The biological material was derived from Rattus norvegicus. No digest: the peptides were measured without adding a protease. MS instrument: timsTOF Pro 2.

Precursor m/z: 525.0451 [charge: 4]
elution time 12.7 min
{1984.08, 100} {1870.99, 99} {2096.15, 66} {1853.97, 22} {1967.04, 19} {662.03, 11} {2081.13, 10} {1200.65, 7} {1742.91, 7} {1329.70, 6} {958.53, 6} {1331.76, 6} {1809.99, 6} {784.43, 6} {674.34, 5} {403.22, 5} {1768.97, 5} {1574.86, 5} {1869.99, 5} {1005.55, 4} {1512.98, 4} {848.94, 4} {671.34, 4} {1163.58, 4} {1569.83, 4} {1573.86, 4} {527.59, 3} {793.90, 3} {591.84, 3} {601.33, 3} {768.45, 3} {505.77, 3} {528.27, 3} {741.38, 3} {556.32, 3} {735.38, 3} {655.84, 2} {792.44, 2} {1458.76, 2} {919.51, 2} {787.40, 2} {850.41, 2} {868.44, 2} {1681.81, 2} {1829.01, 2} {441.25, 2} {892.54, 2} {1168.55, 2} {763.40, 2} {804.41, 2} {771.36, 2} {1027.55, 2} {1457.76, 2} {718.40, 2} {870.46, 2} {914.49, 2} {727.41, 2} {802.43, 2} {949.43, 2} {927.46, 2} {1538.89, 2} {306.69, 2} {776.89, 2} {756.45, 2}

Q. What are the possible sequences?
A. LLKRQEELERKAAELDR
Posterior probability: 99%

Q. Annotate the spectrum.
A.
ion	m/z
y16	1984.08
y15	1870.99
y15-NH3	1853.97
y16-NH3	1967.04
y16+++	662.03
y10	1200.65
y14	1742.91
y11	1329.70
y8	958.53
y7-H2O	784.43
y6	674.34
y3	403.22
y13++	793.90
y10-H2O++	591.84
b6	768.45
int. ELER	528.27
y12	1458.76
y7	802.43
y15-NH3++	927.46

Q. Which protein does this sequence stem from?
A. Secretory carrier-associated membrane protein 1 (Scamp1, P56603), residues 87 to 103.

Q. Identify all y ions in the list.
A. y3, y6, y7, y8, y10, y11, y12, y13, y14, y15 and y16.

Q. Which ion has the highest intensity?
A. The annotation at m/z 1984.08 is y16, which stands for the last 16 residues (LKRQEELERKAAELDR), charge 1+.

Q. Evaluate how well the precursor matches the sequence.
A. The mass error is -9.0 ppm, as the calculated m/z is 525.0498.